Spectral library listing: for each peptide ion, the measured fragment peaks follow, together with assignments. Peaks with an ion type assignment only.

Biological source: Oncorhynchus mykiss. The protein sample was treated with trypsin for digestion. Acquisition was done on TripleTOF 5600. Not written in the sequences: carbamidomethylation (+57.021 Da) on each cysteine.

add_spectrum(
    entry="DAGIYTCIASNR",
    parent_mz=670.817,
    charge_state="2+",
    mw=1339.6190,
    productMz=[984.452, 821.387, 244.093, 720.338, 560.307, 447.237, 357.180, 966.438, 1154.561, 376.187, 520.235, 967.424, 1097.513],
    int=[100, 56, 23, 21, 15, 14, 10, 10, 10, 8, 8, 4, 4],
    label=["y8", "y7", "b3", "y6", "y5", "y4", "b4", "y8-H2O", "y10", "y3", "b5", "y8-NH3", "y9"]
)
Match confidence: near certain